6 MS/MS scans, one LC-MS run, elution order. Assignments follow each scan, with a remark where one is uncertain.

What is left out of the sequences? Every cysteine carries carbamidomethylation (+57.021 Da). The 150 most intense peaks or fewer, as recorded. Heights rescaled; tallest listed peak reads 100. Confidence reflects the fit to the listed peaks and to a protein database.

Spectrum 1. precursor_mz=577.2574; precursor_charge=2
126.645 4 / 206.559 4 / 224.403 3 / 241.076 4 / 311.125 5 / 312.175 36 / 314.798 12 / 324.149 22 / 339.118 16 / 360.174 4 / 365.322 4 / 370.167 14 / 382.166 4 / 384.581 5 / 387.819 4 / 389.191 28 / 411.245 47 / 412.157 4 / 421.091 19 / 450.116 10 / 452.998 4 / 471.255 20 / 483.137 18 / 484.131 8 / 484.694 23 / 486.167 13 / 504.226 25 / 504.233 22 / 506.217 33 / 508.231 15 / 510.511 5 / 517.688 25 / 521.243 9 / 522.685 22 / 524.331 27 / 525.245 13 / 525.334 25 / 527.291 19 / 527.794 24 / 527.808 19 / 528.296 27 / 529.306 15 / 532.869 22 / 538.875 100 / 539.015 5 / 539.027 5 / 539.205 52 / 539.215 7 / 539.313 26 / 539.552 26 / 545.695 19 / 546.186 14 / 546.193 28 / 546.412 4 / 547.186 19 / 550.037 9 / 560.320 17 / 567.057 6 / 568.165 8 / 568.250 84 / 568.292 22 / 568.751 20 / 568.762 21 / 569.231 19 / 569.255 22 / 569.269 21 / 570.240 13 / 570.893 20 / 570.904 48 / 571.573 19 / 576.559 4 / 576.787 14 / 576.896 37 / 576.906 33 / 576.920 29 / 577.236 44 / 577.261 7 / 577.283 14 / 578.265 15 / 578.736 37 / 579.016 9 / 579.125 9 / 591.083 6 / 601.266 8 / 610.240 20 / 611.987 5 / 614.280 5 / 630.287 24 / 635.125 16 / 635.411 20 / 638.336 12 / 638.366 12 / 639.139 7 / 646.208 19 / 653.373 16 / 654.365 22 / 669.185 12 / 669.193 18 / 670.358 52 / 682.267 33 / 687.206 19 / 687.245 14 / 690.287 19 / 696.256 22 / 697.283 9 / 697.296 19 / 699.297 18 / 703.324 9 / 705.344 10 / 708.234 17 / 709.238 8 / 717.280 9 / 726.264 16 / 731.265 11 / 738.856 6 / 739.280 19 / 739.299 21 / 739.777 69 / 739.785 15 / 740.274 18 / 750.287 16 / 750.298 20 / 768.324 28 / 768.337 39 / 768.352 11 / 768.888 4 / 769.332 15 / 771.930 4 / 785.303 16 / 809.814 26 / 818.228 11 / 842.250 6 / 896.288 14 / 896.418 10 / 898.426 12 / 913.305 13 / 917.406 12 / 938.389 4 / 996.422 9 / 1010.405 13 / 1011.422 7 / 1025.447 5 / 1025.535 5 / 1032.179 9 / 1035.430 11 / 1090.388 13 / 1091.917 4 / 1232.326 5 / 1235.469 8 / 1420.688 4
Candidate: EQY[+79.9663]ELVHR
Conf.: 90%
Ion assignments: 312.175: y2; 411.245: y3; 483.137: b3-H2O; 504.226: y7-NH3^2+; 524.331: y4; 568.250: p-H2O^2+; 568.751: p-H2O^2+ isotope; 569.255: p-H2O^2+ 2nd isotope; 653.373: y5; 896.418: y6

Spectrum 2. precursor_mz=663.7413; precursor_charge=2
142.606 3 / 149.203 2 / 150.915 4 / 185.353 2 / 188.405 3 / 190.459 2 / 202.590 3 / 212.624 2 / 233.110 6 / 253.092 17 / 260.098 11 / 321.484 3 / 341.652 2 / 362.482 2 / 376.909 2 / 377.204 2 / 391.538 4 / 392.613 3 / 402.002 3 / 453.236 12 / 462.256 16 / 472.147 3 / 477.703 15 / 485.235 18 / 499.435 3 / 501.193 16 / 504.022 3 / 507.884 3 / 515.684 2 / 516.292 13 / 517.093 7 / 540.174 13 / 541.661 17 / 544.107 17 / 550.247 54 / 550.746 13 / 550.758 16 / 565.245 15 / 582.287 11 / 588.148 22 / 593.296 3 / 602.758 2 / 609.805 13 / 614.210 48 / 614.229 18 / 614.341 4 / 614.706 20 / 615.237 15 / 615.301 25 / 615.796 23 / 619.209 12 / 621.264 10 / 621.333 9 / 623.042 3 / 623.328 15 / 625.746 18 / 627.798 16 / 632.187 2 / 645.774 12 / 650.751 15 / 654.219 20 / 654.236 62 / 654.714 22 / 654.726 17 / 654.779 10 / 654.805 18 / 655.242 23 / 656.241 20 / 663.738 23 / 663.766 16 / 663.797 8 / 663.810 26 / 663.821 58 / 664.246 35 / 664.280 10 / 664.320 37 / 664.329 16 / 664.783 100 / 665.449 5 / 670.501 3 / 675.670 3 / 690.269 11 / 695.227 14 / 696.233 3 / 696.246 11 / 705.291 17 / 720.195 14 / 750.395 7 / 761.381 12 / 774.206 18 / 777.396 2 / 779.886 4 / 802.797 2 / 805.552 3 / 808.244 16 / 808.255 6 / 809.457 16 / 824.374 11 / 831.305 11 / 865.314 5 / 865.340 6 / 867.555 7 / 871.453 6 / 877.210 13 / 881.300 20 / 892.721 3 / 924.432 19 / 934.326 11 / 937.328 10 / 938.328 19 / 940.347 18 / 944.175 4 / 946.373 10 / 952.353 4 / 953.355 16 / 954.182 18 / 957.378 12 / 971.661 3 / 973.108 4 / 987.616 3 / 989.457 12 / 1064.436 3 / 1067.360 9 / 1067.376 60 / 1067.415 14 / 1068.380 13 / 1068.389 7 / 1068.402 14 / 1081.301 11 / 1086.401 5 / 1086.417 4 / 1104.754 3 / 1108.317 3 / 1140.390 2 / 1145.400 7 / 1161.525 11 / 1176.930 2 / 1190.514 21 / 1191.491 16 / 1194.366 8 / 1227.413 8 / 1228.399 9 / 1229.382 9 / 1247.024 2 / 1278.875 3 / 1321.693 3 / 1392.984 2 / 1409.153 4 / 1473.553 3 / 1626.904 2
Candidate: VCDSCY[+79.9663]DSIK
Conf.: 90%
Ion assignments: 462.256: y4; 614.210: y9^2+; 614.706: y9^2+ isotope; 705.291: y5; 865.314: y6; 934.326: y7-H2O; 952.353: y7; 1067.376: y8; 1068.380: y8 isotope; 1227.413: y9

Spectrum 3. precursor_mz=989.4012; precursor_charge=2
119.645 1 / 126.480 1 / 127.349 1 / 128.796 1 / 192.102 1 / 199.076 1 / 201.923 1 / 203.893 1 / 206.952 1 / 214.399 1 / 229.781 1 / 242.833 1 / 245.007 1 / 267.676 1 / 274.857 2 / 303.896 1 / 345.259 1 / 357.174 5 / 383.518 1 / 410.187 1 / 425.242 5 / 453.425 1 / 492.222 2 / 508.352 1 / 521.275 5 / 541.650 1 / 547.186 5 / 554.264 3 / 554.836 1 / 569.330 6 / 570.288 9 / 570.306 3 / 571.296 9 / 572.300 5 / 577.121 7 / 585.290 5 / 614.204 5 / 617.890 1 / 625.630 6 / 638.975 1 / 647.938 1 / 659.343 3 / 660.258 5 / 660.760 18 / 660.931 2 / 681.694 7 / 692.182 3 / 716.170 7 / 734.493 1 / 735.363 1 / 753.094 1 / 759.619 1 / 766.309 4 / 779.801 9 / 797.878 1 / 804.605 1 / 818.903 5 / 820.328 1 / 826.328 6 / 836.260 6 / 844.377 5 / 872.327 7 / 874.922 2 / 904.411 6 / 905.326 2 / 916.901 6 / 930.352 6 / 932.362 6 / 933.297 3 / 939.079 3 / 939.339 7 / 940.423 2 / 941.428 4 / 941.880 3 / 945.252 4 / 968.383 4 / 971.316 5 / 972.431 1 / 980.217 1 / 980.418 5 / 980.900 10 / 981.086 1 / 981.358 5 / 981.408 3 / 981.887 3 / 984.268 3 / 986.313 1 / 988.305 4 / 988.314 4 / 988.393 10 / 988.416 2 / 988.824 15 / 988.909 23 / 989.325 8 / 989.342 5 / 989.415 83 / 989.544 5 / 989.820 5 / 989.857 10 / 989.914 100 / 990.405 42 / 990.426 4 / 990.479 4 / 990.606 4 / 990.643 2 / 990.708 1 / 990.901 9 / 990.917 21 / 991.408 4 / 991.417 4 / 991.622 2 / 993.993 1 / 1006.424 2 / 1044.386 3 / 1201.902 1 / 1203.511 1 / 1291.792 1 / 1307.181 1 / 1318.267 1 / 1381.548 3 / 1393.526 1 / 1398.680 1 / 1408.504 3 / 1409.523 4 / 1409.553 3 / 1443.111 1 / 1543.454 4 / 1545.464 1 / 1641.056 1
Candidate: LQDLDTDY[+79.9663]GSGYPNDPK
Conf.: 75%
Ion assignments: 357.174: b3; 570.288: y5; 585.290: b5; 940.423: p-H3PO4^2+; 980.418: p-H2O^2+; 980.900: p-NH3^2+; 981.408: p-NH3^2+ isotope; 1044.386: b8; 1393.526: y12; 1408.504: b12

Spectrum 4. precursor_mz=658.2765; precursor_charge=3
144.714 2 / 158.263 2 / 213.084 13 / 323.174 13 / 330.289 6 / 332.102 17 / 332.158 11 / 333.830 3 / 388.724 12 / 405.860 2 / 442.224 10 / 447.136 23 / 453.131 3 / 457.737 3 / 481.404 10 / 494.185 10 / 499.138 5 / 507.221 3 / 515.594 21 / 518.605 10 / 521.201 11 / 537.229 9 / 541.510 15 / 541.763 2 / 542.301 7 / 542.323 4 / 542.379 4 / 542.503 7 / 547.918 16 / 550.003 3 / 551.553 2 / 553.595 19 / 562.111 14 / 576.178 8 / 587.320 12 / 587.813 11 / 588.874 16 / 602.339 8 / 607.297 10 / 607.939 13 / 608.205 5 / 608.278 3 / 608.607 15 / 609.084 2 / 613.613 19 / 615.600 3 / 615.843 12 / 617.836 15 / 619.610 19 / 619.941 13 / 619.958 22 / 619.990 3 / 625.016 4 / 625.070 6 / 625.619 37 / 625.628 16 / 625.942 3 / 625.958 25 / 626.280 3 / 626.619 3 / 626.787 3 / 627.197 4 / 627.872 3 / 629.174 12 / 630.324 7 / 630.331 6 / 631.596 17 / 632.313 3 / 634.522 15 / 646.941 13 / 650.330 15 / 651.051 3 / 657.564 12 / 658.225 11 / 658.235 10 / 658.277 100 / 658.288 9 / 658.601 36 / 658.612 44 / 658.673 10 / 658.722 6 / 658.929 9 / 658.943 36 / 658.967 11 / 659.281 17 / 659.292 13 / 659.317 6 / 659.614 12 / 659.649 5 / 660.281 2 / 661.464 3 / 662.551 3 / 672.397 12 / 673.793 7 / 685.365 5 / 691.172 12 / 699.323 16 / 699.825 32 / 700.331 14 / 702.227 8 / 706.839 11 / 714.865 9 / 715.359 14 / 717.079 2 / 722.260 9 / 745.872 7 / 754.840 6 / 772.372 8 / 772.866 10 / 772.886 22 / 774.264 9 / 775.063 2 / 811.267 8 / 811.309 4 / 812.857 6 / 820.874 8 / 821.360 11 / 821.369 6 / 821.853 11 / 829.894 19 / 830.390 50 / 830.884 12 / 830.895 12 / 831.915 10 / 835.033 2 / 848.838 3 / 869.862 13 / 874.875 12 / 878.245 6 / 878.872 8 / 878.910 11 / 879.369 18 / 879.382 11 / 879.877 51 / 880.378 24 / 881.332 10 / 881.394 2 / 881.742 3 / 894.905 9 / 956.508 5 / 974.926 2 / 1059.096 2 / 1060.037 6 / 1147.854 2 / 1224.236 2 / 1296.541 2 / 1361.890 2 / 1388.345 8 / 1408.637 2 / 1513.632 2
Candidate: SEDDES[+79.9663]GAGELTREELR
Conf.: 85%
Ion assignments: 447.136: b4; 576.178: b5; 587.320: y10^2+; 625.619: p-H3PO4^3+; 625.958: p-H3PO4^3+ isotope; 650.330: y12-H3PO4^2+; 658.277: p^3+; 658.612: p^3+ isotope; 685.365: y5-NH3; 699.323: y12^2+; 702.227: b7-H3PO4; 714.865: y13-H3PO4^2+; 754.840: y13-H2O^2+; 772.372: y14-H3PO4^2+; 812.857: y14-NH3^2+; 821.360: y14^2+; 829.894: y15-H3PO4^2+; 869.862: y15-H2O^2+; 878.872: y15^2+

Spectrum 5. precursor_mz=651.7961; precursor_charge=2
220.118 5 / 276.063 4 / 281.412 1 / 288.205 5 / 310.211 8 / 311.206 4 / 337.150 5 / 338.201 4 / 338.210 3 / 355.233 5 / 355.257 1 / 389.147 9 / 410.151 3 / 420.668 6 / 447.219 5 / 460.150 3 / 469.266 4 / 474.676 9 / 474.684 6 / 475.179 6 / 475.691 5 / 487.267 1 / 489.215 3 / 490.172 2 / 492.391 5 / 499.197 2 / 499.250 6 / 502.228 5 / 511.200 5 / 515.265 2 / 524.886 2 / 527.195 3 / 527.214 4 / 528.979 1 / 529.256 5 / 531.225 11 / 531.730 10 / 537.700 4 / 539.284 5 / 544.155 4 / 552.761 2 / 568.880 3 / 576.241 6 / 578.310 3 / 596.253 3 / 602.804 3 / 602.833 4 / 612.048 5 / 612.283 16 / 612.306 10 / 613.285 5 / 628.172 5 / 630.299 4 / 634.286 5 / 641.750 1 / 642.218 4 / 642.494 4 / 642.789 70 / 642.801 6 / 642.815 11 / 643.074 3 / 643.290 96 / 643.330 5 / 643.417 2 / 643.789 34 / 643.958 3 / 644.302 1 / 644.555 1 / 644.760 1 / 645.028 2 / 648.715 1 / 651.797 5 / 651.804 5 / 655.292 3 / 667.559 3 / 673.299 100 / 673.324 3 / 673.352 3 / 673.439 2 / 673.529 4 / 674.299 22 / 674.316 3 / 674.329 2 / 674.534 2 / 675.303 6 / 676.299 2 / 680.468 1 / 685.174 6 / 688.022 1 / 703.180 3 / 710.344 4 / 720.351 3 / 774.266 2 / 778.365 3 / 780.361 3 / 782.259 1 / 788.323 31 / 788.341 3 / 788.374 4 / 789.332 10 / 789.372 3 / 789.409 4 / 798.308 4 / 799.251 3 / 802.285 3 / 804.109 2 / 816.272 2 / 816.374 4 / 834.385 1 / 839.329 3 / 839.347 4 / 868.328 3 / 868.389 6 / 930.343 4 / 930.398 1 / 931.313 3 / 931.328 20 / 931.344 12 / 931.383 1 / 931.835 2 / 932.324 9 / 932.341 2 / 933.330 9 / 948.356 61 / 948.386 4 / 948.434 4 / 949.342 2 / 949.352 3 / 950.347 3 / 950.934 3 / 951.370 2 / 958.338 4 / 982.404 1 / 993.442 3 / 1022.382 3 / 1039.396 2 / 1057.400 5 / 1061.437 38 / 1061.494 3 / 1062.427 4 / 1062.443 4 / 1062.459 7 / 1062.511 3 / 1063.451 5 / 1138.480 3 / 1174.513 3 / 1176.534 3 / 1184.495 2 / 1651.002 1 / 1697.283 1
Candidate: QLICDPSY[+79.9663]VK
Conf.: 99%
Ion assignments: 276.063: internal CD; 337.150: y5^2+; 338.210: b3-NH3; 355.233: b3; 389.147: internal ICD; 460.150: internal CDPS; 474.684: y7^2+; 487.267: a4; 489.215: y3; 515.265: b4; 531.225: y8^2+; 531.730: y8^2+ isotope; 576.241: y4; 602.804: p-H3PO4^2+; 612.283: b5-H2O; 613.285: b5-H2O isotope; 630.299: b5; 642.789: p-H2O^2+; 643.290: p-NH3^2+; 643.789: p-NH3^2+ isotope; 651.797: p^2+; 655.292: y5-H2O; 673.299: y5; 788.323: y6; 789.332: y6 isotope; 930.343: y7-H2O; 931.328: y7-NH3; 948.356: y7; 1039.396: b8-H2O; 1057.400: b8; 1061.437: y8; 1062.443: y8 isotope; 1063.451: y8 2nd isotope; 1138.480: b9-H2O; 1174.513: y9

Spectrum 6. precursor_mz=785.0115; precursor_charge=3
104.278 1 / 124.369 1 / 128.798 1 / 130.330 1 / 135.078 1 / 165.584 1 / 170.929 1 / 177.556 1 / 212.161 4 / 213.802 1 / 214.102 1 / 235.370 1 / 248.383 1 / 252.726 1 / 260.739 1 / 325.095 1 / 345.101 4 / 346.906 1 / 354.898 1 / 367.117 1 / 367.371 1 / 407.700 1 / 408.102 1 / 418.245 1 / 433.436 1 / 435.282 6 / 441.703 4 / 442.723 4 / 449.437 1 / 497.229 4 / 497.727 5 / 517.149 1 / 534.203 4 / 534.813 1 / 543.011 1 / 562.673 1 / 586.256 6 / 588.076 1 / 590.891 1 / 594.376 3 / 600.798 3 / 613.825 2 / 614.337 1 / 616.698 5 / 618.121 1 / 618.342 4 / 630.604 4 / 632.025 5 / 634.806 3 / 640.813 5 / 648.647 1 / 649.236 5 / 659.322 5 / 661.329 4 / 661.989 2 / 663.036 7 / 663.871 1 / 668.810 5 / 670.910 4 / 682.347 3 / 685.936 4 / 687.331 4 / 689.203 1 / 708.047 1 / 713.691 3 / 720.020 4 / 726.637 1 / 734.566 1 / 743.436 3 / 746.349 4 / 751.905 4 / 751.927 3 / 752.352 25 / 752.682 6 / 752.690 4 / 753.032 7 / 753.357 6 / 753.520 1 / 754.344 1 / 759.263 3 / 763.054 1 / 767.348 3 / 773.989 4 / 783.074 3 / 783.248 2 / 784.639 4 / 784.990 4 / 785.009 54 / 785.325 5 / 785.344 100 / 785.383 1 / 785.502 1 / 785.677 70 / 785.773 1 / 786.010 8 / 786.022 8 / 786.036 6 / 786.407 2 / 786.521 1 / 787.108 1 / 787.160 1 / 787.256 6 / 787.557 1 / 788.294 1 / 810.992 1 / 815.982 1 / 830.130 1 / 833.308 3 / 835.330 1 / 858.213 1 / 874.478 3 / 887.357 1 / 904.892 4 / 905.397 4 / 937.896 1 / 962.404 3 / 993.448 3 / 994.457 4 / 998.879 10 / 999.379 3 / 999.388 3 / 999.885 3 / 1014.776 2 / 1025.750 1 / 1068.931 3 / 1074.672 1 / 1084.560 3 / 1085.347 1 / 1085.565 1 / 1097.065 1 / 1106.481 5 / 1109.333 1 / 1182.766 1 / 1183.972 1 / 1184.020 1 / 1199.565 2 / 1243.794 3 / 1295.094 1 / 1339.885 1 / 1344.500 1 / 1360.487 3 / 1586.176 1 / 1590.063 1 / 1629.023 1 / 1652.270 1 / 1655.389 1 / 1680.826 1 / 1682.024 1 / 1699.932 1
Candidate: RVS[+79.9663]RSS[+79.9663]FSSDPDESEGIPLK
Conf.: 30%
Close rivals: RVS[+79.9663]RS[+79.9663]SFSSDPDESEGIPLK [25%]; RVSRS[+79.9663]S[+79.9663]FSSDPDESEGIPLK [25%]
Ion assignments (top candidate): 441.703: b7-H3PO4^2+; 534.203: b8^2+; 586.256: b10-H3PO4^2+; 634.806: y12-H2O^2+; 687.331: y13^2+; 743.436: y7; 752.352: p-H3PO4^3+; 752.682: p-H3PO4^3+ isotope; 752.690: p-H3PO4^3+ isotope; 753.032: p-H3PO4^3+ 2nd isotope; 785.009: p^3+; 785.344: p^3+ isotope; 785.677: p^3+ 2nd isotope; 786.010: p^3+ 3rd isotope; 833.308: b6; 998.879: b17^2+; 999.379: b17^2+ isotope; 999.388: b17^2+ isotope; 999.885: b17^2+ 2nd isotope; 1084.560: y10; 1085.565: y10 isotope; 1199.565: y11

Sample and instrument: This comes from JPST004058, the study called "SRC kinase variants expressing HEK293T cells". Species of origin: Homo sapiens. The sample: strain: HEK293T; material: cell lysate; extract: TiO2 phosphopeptide enrichment. Peptides were produced with trypsin as the protease.